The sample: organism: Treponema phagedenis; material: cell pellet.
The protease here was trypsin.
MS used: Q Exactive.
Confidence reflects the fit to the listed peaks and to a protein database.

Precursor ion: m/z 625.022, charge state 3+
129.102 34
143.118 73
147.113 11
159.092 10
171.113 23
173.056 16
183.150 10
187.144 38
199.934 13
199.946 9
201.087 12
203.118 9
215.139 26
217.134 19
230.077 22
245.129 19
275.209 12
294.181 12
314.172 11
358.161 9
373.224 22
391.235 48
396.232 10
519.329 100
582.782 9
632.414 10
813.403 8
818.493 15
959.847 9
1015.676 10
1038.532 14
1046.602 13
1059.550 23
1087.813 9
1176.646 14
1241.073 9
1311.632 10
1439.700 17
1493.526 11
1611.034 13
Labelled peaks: y1 at 147.113, y2 at 275.209, y4 at 519.329, y5 at 632.414, y6 at 818.493, y8 at 1046.602, b2 at 171.113, y1-H2O at 129.102, a2 at 143.118, internal LAE at 314.172, internal LED at 358.161, internal PFK at 373.224, W immonium at 159.092
Candidate: AVTLAELEDIWLPFKK - fairly high, 90%
Elemental formula: C90H141N19O24 | Calculated mass: 1872.0397 Da | Share of listed intensity explained: 45% | Bonds covered: 7 of 15 | Neutral mass: 1872.044 Da